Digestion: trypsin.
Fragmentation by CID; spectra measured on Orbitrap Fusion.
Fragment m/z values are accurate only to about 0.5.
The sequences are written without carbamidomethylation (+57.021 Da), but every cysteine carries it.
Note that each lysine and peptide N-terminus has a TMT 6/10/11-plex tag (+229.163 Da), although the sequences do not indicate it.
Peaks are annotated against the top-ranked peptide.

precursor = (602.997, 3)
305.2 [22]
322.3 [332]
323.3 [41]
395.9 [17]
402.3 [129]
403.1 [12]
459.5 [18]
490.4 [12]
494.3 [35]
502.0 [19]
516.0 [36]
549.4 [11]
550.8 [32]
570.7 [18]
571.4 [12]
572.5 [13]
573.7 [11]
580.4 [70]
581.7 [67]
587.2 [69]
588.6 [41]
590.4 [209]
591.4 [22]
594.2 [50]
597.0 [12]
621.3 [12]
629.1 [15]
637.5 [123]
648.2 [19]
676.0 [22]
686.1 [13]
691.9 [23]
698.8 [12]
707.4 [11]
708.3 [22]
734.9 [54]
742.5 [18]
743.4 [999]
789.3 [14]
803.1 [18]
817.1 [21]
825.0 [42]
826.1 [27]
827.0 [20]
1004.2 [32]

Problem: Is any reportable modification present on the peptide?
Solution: No, none to report.

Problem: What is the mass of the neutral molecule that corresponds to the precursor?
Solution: 1805.969 Da, found by subtracting 1.00728 from the m/z and multiplying the difference by 3.

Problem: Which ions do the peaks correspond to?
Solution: y2 = 322.3; b3²⁺ = 402.3; b5²⁺ = 516.0; b6²⁺ = 580.4; b7²⁺ = 637.5; b9²⁺ = 743.4; b10²⁺ = 817.1; y2-NH3 = 305.2

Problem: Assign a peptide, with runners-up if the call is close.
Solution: TKDNLENPDFR
Estimated confidence: 0.99
Alternative assignments: -

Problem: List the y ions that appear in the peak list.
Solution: y2.

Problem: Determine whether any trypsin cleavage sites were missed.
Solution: 1 (after K2).

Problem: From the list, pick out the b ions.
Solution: b3, b5, b6, b7, b9 and b10.

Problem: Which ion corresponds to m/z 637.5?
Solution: The signal at m/z 637.5 is annotated b7²⁺: the first 7 residues (TKDNLEN), charge 2+.